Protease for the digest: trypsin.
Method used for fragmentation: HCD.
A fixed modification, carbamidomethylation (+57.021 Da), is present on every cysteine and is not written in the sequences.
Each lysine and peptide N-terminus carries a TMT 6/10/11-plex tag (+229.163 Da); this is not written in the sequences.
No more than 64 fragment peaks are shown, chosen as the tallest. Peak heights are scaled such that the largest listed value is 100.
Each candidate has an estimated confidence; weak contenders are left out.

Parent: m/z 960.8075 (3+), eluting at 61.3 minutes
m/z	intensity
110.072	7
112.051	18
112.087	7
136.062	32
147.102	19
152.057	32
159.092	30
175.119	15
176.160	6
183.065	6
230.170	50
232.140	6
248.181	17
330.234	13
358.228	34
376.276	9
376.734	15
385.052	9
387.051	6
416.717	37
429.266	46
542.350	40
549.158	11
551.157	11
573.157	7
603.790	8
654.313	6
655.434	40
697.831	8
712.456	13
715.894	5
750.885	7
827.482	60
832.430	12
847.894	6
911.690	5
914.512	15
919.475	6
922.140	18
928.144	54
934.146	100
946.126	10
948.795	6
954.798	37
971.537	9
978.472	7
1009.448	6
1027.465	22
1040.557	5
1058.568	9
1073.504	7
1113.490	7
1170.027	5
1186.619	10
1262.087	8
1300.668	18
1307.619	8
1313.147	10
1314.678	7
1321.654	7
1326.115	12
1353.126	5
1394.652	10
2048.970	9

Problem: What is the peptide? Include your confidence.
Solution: QALLGDSGSQNWSTGTTDKY[+79.9663]GR
Probability: 99%

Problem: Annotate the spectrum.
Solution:
175.119  y1
232.140  y2
832.430  y4
416.717  y4(2+)
603.790  y8(2+)
1307.619  y9
654.313  y9(2+)
1394.652  y10
697.831  y10(2+)
847.894  y12(2+)
1027.465  y16(2+)
1113.490  y18(2+)
1170.027  y19(2+)
1262.087  y21(2+)
358.228  b1
429.266  b2
542.350  b3
655.434  b4
712.456  b5
827.482  b6
914.512  b7
971.537  b8
1058.568  b9
1186.619  b10
1300.668  b11
2048.970  b18
1040.557  b9-H2O
330.234  a1
928.144  p-H3PO4(3+)
954.798  p-H2O(3+)
112.087  immonium R-NH3
159.092  immonium W
230.170  cleaved tag

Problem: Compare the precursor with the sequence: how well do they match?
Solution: The deviation from the calculated m/z of 960.8025 is +5.2 ppm.